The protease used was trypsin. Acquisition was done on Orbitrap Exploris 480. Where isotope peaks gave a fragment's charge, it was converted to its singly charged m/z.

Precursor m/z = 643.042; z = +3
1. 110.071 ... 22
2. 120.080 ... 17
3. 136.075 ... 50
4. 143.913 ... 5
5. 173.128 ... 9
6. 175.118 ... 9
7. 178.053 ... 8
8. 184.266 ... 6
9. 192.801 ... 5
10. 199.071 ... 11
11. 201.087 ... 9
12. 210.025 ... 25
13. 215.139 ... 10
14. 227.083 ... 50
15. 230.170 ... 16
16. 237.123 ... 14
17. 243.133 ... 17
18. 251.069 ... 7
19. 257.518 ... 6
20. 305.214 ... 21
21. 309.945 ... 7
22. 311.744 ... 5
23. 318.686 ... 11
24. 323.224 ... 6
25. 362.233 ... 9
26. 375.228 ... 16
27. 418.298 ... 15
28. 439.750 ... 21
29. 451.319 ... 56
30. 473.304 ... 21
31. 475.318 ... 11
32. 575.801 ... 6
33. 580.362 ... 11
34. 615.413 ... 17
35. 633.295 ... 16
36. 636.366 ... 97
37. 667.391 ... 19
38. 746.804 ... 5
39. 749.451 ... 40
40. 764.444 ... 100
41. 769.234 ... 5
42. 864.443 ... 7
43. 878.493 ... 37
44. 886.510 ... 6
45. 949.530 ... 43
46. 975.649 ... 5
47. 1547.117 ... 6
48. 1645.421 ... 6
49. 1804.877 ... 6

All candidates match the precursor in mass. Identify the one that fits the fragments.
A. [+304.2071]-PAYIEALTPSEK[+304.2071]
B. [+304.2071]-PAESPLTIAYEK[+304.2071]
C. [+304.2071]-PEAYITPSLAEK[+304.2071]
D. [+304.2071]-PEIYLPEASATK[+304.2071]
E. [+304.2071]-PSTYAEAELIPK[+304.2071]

Candidate A, [+304.2071]-PAYIEALTPSEK[+304.2071]. Matched b and y ions: 9 for A, 3 for B, 3 for C, 1 for D and 1 for E.

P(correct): 99%
Interpreted peaks:
y1+ 451.319
y2+ 580.362
y3+ 667.391
y4+ 764.444
b2+ 473.304
b3+ 636.366
b4+ 749.451
b5+ 878.493
b6+ 949.530
int. EA 201.087
int. LT 215.139
int. IE 243.133
Imm-Y 136.075
intact tag 305.214